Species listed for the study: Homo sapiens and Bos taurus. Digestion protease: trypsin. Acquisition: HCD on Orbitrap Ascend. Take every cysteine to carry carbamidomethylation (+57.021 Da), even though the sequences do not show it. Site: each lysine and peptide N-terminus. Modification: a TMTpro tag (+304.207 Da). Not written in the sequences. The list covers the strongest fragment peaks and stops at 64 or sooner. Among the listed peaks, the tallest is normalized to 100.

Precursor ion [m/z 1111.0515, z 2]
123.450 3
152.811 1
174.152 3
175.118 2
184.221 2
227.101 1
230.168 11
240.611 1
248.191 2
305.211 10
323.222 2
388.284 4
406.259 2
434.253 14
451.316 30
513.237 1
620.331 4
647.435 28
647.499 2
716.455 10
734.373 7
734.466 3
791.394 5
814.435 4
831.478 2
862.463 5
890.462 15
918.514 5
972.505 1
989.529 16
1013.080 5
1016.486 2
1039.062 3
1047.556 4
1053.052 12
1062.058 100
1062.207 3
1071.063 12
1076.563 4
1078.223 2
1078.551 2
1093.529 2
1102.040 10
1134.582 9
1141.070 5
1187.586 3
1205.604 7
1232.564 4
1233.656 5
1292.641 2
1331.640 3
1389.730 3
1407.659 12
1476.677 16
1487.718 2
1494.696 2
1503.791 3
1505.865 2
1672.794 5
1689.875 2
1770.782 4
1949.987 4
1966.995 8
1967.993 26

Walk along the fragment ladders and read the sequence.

The precursor at m/z 1111.0515 with charge 2+ has a neutral mass of 2220.088 Da.

Reading from the C-terminal end, the y series starts at water plus a proton (19.018):
y1 451.316: +432.298 = K(+304.21)
y3 647.435: +196.119 = a gap that may be P + V (this step gives no order)
y4 814.435: +167.000 = S(+79.97)
y6 1016.486: +202.051 = a gap that may be D + S (this step gives no order)
y8 1232.564: +216.078 = a gap that may be D + T, or E + S (this step gives no order)
y9 1331.640: +99.076 = V
y11 1487.718: +156.078 = a gap that may be G + V (this step gives no order)
From the last y ion up to MH+: 733.38 = unidentified residues

b ladder, read from the N-terminal end, beginning with a proton (1.007):
b1 434.253: +433.246 = E with the terminal +304.21
b2 620.331: +186.078 = W
b3 734.373: +114.042 = N
b4 791.394: +57.021 = G
b5 890.462: +99.068 = V
b6 989.529: +99.067 = V
b7 1076.563: +87.034 = S
b8 1205.604: +129.041 = E
b9 1292.641: +87.037 = S
b10 1407.659: +115.018 = D
b? 1770.782: +363.123 = unidentified residues
Going from the last b ion to the whole peptide (MH+ minus water): 432.30 = K(+304.21)

Together the steps give EWNGVVSESDS(+79.97)[196.119 Da]K, with each open stretch written as its mass.

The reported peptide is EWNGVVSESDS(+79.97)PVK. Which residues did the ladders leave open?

The gap of 196.119 is PV, calculated 196.121.
Its calculated mass is 2220.096 Da, and the precursor gives 2220.088.

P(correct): 99%
Peak identities: y1 +K (451.316); y3 +PV (647.435); y4 +S(+79.97) (814.435); y6 +SD (1016.486); y8 +SE (1232.564); y9 +V (1331.640); y11 +GV (1487.718); b1 +E (434.253); b2 +W (620.331); b3 +N (734.373); b4 +G (791.394); b5 +V (890.462); b6 +V (989.529); b7 +S (1076.563); b8 +E (1205.604); b9 +S (1292.641); b10 +D (1407.659); b13 +S(+79.97)PV (1770.782); y4-H3PO4 (716.455); y5-H3PO4 (831.478); y6-H3PO4 (918.514); y7-H3PO4 (1047.556); y8-H3PO4 (1134.582); y9-H3PO4 (1233.656); y12-H3PO4 (1503.791); y13-H3PO4 (1689.875); b6-NH3 (972.505); b8-H2O (1187.586); b11-H3PO4 (1476.677); b13-H3PO4 (1672.794); a1 (406.259); a5 (862.463); precursor-H3PO4++ (1062.058); precursor-H2O++ (1102.040); whole tag (305.211)